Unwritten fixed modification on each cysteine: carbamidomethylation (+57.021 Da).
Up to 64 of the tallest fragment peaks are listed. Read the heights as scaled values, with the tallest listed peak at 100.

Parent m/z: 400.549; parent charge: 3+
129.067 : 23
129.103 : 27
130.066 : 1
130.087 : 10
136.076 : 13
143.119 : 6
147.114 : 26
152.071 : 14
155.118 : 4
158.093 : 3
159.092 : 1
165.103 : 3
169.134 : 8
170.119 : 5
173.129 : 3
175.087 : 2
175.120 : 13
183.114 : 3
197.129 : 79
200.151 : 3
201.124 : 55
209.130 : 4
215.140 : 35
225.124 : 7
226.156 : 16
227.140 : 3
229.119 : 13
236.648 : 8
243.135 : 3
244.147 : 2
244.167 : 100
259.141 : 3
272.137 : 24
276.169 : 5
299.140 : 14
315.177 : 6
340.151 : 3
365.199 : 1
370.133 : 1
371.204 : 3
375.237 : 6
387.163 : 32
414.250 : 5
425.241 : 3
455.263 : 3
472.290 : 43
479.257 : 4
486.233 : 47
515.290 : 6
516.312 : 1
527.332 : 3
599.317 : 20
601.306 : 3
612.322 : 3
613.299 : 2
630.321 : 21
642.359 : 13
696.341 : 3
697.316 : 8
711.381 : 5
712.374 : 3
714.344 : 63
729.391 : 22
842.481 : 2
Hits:
- EIDLVN[Deamidated]RDPK: 0.99
Modified residues: deamidation on N6 | Calculated monoisotopic mass: 1198.6194 Da | Neutral mass: 1198.625 Da | Residues whose order the peaks leave open: E1-I2, R7-D8
Fragment assignments: {"y1-18": 129.103, "y1-17": 130.087, "y1": 147.114, "a2": 215.140, "b2-18": 225.124, "y2-18": 226.156, "y2-17": 227.140, "b2": 243.135, "y2": 244.167, "b3-18": 340.151, "y6^2": 365.199, "internal VN[Deamidated]R": 371.204, "internal N[Deamidated]RD": 387.163, "y8^2": 479.257, "internal VN[Deamidated]RD": 486.233, "y4": 515.290, "y5-17": 613.299, "y5": 630.321, "y6-18": 711.381, "y6": 729.391, "y7": 842.481}

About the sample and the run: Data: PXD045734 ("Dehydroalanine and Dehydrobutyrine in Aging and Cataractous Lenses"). Source organism: Homo sapiens. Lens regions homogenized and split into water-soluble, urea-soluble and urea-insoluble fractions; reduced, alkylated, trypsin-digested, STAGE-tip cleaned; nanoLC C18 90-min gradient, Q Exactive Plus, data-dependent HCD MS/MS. Sample conditions: material: lens fiber cells; extract: urea-insoluble fraction. Proteolysis: trypsin. Spectra were acquired by HCD fragmentation.